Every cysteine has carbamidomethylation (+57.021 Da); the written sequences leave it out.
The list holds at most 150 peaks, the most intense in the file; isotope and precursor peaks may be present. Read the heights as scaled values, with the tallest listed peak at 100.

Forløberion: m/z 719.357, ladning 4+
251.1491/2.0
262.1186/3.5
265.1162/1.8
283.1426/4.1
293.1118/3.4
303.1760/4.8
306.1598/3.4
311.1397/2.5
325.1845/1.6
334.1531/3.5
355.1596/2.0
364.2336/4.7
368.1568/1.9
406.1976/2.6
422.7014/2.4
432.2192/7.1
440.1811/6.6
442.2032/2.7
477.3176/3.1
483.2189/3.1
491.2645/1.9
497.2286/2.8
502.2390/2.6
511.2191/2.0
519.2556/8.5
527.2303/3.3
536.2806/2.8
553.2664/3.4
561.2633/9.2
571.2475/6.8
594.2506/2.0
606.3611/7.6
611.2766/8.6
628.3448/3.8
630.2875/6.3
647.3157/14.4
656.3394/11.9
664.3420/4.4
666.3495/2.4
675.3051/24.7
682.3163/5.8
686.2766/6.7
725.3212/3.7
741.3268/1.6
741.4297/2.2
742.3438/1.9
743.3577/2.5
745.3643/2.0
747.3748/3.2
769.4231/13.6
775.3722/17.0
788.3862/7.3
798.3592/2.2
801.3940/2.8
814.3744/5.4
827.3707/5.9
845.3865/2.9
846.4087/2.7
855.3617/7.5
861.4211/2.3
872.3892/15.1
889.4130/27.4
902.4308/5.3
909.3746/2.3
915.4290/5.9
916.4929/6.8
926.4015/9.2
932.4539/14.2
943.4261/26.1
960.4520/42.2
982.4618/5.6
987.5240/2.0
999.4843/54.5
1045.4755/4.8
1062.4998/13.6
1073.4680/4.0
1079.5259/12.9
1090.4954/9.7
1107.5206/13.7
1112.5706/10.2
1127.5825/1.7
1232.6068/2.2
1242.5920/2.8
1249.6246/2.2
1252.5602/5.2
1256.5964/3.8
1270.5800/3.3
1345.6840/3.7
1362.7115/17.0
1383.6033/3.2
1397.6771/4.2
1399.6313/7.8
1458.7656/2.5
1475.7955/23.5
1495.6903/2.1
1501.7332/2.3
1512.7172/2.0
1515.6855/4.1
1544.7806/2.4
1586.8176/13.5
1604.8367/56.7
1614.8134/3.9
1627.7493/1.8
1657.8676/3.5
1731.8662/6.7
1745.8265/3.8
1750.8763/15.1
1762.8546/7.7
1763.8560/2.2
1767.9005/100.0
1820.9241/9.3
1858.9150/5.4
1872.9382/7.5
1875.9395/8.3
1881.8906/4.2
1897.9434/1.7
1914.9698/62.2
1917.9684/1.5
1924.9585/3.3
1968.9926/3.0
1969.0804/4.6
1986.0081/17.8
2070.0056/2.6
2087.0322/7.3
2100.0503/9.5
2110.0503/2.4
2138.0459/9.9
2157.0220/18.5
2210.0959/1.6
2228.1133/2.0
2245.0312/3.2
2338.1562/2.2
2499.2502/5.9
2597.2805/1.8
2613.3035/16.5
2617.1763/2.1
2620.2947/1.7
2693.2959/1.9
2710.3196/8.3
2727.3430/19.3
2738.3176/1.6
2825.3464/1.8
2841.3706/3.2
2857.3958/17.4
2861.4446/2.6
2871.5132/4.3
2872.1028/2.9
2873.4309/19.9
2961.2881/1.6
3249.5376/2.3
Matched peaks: y(2)+ +QR 303.1760, y(3)+ +E 432.2192, y(4)+ +E 561.2633, y(5)+ +N 675.3051, y(6)+ +L 788.3862, y(7)+ +N 902.4308, y(8)+ +P 999.4843, y(9)+ +L 1112.5706, y(10)+ +H 1249.6246, y(11)+ +L 1362.7115, y(12)+ +I 1475.7955, y(13)+ +E 1604.8367, y(14)+ +Y 1767.9005, y(15)+ +F 1914.9698, y(16)+ +A 1986.0081, y(17)+ +N 2100.0503, y(18)+ +Q 2228.1133, y(21)+ +KEQ 2613.3035, y(22)+ +N 2727.3430, b(2)+ +FN 262.1186, b(4)+ +KE 519.2556, b(5)+ +Q 647.3157, b(6)+ +Q 775.3722, b(7)+ +N 889.4130, b(8)+ +A 960.4520, b(9)+ +F 1107.5206, b(10)+ +Y 1270.5800, b(11)+ +E 1399.6313, b(12)+ +I 1512.7172, b(14)+ +LH 1762.8546, b(15)+ +L 1875.9395, b(17)+ +PN 2087.0322, y(8)-NH3+ 982.4618, y(10)-NH3+ 1232.6068, y(11)-NH3+ 1345.6840, y(12)-NH3+ 1458.7656, y(13)-H2O+ 1586.8176, y(14)-NH3+ 1750.8763, y(15)-NH3+ 1897.9434, y(16)-NH3+ 1968.9926, y(18)-H2O+ 2210.0959, y(19)-H2O+ 2338.1562, y(22)-NH3+ 2710.3196, b(5)-NH3+ 630.2875, b(7)-NH3+ 872.3892, b(8)-NH3+ 943.4261, b(9)-NH3+ 1090.4954, b(12)-NH3+ 1495.6903, b(14)-NH3+ 1745.8265, b(15)-NH3+ 1858.9150, b(17)-NH3+ 2070.0056, a(4)+ 491.2645, a(6)+ 747.3748, a(7)+ 861.4211, a(8)+ 932.4539, a(9)+ 1079.5259, a(10)+ 1242.5920, internal-LH 251.1491, internal-YE-CO 265.1162, internal-FY-CO 283.1426, internal-YE 293.1118, internal-FY 311.1397, internal-LPN 325.1845, internal-ILH 364.2336, internal-YEI 406.1976, internal-FYE 440.1811, internal-QQNA 442.2032, internal-ILHL 477.3176, internal-AFYE 511.2191, internal-FYEI 553.2664, b(14)+ iso1 1763.8560
Putative peptide: FNKEQQNAFYEILHLPNLNEEQR [0.99]
Modified residues: none; Backbone bonds with an ion: 20 of 22; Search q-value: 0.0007; Protein: Immunoglobulin G-binding protein A (spa, P38507); Protein's organism: Staphylococcus aureus; Measured neutral mass: 2873.399 Da; Residues whose order the peaks leave open: K3-E4, Q22-R23

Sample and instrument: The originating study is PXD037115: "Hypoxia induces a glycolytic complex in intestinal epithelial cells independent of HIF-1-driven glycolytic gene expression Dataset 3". Species of origin: Homo sapiens. Experimental condition: strain: Caco-2; material: cells. Enzyme used for proteolysis: trypsin. Which instrument? Q Exactive. Multiply charged fragments may be listed at their singly charged m/z, since the data were charge-deconvoluted.